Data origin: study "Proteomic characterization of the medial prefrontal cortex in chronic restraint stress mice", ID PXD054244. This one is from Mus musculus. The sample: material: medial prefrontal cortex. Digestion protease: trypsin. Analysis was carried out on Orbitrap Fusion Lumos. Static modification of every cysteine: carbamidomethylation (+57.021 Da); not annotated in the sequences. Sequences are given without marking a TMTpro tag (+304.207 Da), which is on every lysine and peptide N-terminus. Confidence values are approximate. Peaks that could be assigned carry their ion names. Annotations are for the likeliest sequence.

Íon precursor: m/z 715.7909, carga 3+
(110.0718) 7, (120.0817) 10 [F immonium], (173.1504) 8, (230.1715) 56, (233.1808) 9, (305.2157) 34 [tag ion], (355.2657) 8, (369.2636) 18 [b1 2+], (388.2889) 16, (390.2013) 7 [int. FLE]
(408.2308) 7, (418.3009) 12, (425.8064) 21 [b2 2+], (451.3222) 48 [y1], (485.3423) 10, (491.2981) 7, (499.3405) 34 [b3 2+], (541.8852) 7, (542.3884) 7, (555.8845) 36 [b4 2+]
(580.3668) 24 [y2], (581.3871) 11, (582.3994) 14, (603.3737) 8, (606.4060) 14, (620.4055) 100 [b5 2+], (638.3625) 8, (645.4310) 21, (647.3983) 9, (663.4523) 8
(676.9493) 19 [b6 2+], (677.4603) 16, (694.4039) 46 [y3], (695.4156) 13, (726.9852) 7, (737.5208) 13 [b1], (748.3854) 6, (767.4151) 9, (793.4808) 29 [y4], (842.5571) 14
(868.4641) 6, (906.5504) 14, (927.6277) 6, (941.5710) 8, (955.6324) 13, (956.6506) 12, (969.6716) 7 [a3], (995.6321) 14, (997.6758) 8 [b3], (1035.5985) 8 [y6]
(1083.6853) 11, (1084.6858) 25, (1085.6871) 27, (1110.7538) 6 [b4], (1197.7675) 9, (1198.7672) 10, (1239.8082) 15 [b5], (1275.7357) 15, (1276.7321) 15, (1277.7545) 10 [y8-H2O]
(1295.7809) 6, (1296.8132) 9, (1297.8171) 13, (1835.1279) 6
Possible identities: {"KLFLEIVNEK": "very high"}
Chemical formula: C82[13C]21H172N16[15N]6O25 | Mass error: +5.5 ppm | Matched intensity: 48% | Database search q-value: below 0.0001 | Protein: Monoacylglycerol lipase ABHD6 (Abhd6, Q8R2Y0) | Position in protein: 245-254 | Taxon: Mus musculus | Precursor neutral mass: 2144.351 Da